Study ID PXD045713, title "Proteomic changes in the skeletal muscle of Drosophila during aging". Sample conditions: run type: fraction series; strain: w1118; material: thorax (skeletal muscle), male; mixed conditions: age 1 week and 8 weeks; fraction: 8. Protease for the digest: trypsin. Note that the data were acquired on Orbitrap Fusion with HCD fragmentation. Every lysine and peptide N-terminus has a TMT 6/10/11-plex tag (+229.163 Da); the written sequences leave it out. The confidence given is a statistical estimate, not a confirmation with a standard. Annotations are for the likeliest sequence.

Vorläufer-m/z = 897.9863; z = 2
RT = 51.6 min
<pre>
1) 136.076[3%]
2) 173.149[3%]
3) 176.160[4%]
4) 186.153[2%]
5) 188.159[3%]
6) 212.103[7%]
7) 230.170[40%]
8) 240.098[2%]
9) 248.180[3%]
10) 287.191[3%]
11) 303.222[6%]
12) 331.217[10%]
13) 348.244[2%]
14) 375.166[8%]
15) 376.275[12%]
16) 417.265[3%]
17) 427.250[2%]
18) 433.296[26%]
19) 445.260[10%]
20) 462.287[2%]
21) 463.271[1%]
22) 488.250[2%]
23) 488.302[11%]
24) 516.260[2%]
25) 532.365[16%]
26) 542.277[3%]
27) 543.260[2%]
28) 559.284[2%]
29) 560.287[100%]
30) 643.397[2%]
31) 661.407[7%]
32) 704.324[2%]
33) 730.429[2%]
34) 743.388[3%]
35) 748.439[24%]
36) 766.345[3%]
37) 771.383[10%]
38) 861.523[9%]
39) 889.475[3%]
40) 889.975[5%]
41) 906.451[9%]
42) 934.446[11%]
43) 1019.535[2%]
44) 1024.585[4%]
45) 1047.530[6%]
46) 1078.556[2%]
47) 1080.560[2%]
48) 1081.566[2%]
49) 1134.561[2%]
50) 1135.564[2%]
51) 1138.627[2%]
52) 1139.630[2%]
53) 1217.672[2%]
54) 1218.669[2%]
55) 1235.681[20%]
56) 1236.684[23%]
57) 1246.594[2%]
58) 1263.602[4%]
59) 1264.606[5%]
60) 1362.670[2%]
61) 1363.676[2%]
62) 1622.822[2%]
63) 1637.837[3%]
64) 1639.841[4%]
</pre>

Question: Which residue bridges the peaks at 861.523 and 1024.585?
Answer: The two peaks differ by 163.062; this matches tyrosine (Y), residue mass 163.063.

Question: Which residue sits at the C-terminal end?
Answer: Lysine, written K.

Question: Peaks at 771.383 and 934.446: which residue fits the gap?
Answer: Gap of 163.063 observed, consistent with residue mass 163.063 for tyrosine (Y).

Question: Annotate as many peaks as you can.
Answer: imm Y at 136.076; int PN at 212.103; whole tag at 230.170; a1+ at 303.222; b1+ at 331.217; int PNY at 375.166; y1+ at 376.275; a2+ at 417.265; b2-H2O+ at 427.250; y2+ at 433.296; b2+ at 445.260; int PNYI at 488.250; y3+ at 532.365; b3-H2O+ at 542.277; b3-NH3+ at 543.260; b3+ at 560.287; y4-H2O+ at 643.397; y4+ at 661.407; int PNYISE at 704.324; y5-H2O+ at 730.429; a5+ at 743.388; y5+ at 748.439; b5+ at 771.383; y6+ at 861.523; prec-NH3++ at 889.475; prec-NH3++ isotope at 889.975; a6+ at 906.451; b6+ at 934.446; a7+ at 1019.535; y7+ at 1024.585; b7+ at 1047.530; b8+ at 1134.561; b8+ isotope at 1135.564; y8+ at 1138.627; y8+ isotope at 1139.630; y9-H2O+ at 1217.672; y9-H2O+ isotope at 1218.669; y9+ at 1235.681; y9+ isotope at 1236.684; b9+ at 1263.602; b9+ isotope at 1264.606; b10+ at 1362.670; b10+ isotope at 1363.676

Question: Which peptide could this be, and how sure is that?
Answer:
* TNDPNYISEVGK (very strong, 99%)

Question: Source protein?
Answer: Beta galactosidase, isoform A (Gal, Q9VMJ5), residues 164 to 175.

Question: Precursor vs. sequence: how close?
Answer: Since the calculated m/z is 897.9855, the error works out to +0.8 ppm.